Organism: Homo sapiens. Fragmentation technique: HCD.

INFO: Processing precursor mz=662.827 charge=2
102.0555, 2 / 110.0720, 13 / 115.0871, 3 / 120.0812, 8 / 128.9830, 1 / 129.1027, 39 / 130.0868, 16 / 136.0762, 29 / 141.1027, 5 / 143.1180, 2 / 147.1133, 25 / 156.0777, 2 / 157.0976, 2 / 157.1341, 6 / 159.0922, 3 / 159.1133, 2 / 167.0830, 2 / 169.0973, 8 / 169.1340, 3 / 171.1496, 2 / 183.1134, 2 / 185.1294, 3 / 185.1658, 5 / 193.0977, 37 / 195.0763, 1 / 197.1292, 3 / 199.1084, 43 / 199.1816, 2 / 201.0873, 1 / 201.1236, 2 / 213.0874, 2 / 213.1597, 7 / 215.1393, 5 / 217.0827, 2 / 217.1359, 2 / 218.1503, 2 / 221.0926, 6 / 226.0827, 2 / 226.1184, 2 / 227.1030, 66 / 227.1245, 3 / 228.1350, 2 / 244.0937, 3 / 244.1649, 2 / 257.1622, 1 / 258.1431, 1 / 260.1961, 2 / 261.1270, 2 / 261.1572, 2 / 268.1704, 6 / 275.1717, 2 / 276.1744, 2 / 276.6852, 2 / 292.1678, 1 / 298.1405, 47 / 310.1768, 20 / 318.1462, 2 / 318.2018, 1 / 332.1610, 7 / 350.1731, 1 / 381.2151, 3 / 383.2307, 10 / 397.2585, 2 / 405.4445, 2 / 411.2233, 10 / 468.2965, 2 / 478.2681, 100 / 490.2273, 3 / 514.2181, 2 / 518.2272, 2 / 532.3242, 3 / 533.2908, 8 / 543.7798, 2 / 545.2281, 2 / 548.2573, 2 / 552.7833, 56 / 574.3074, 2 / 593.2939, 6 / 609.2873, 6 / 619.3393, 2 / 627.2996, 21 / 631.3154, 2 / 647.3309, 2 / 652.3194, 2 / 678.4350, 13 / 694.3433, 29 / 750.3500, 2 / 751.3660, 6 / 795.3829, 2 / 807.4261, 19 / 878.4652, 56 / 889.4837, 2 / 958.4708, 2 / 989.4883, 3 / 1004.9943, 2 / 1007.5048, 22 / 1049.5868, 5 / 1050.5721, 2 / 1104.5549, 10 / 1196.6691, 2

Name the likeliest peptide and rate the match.
  GYPEAITDPAYK	99%

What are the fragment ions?
147.1133 = y(1), 310.1768 = y(2), 381.2151 = y(3), 478.2681 = y(4), 593.2939 = y(5), 694.3433 = y(6), 807.4261 = y(7), 878.4652 = y(8), 1007.5048 = y(9), 1104.5549 = y(10), 552.7833 = y(10)++, 221.0926 = b(2), 318.1462 = b(3), 518.2272 = b(5), 631.3154 = b(6), 129.1027 = y(1)-H2O, 130.0868 = y(1)-NH3, 292.1678 = y(2)-H2O, 989.4883 = y(9)-H2O, 543.7798 = y(10)-H2O++, 193.0977 = a(2), 141.1027 = int. PA-CO, 157.1341 = int. AI-CO, 169.0973 = int. PA, 185.1294 = int. AI, 197.1292 = int. IT-H2O, 199.1084 = int. PE-CO, 201.0873 = int. EA, 213.0874 = int. DP, 215.1393 = int. IT, 217.0827 = int. TD, 227.1030 = int. PE, 298.1405 = int. PEA, 332.1610 = int. PAY, 411.2233 = int. PEAI, 627.2996 = int. PEAITD, 102.0555 = imm. E, 136.0762 = imm. Y

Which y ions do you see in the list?
y1, y2, y3, y4, y5, y6, y7, y8, y9 and y10.